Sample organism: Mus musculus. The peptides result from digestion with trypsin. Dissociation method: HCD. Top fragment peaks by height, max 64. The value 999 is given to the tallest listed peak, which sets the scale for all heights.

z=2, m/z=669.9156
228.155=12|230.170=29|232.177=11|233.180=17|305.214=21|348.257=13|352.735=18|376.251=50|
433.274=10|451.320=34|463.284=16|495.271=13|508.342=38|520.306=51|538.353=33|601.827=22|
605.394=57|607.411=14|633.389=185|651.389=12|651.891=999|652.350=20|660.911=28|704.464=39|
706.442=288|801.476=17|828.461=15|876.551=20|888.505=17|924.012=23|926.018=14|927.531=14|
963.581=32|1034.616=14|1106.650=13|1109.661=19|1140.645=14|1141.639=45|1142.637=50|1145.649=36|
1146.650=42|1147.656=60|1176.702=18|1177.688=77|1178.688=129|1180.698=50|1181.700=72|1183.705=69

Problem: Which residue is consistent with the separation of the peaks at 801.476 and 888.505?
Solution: The gap is 87.029, which matches serine (S), residue mass 87.032.

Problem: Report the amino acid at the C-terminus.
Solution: Residue: lysine (K).

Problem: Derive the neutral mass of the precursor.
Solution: A neutral mass of 1337.817 Da follows from (m/z − 1.00728) × 2.

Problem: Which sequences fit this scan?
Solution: [TMTpro]-ASGIPASK[TMTpro]
Confidence in the match: almost certain

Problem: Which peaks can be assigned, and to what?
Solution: 451.32 [y1+], 538.35 [y2+], 706.44 [y4+], 876.55 [y6+], 963.58 [y7+], 376.25 [b1+], 463.28 [b2+], 520.31 [b3+], 633.39 [b4+], 801.48 [b6+], 888.51 [b7+], 348.26 [a1+], 605.39 [a4+], 660.91 [prec-H2O++], 305.21 [tag ion]

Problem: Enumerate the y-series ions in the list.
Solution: y1, y2, y4, y6 and y7.

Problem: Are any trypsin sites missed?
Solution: It has none.